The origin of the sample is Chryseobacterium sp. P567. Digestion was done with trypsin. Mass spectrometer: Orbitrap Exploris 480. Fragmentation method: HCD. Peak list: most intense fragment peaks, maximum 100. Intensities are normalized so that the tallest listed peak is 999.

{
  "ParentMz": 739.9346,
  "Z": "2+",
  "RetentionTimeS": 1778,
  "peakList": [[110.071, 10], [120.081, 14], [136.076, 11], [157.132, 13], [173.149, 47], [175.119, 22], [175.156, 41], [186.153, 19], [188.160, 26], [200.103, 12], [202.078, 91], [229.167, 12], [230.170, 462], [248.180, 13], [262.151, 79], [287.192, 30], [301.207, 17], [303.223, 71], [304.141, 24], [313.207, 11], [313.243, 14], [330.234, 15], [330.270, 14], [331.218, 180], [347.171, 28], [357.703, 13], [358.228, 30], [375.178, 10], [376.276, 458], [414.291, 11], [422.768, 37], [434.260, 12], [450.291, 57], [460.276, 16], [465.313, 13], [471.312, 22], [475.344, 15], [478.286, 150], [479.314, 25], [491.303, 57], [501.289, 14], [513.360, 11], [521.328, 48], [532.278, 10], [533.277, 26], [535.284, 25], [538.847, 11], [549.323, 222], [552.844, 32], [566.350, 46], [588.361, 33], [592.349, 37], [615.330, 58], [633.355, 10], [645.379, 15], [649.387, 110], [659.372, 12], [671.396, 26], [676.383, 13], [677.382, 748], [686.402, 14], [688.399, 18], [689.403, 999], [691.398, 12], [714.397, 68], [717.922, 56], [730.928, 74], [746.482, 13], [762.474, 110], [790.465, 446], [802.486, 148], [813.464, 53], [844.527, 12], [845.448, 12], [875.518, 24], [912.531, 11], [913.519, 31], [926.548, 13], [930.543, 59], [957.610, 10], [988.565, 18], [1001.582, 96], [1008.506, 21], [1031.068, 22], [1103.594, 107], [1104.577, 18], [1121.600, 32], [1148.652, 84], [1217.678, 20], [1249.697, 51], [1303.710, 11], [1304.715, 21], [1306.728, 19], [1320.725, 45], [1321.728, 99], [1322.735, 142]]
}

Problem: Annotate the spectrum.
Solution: y1 +K(tmt) = 376.276 | y2 +D = 491.303 | y3 +T = 592.349 | y4 +P = 689.403 | y5 +I = 802.486 | y6 +Q = 930.543 | y7 +A = 1001.582 | y7²⁺ = 501.289 | y8 +F = 1148.652 | b1 +(tmt)-T = 331.218 | b2 +F = 478.286 | b3 +A = 549.323 | b4 +Q = 677.382 | b5 +I = 790.465 | b7 +PT = 988.565 | b8 +D = 1103.594 | y4-H2O = 671.396 | y6-H2O = 912.531 | y6-NH3 = 913.519 | b2-H2O = 460.276 | b4-H2O = 659.372 | a1 = 303.223 | a2 = 450.291 | a3 = 521.328 | a4 = 649.387 | a5 = 762.474 | precursor-H2O²⁺ = 730.928 | AQ internal = 200.103 | FAQ internal = 347.171 | imm. F = 120.081 | whole tag = 230.170

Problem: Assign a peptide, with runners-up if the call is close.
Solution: (tmt)-TFAQIPTDK(tmt)
Estimated confidence: confident
Alternatives: none found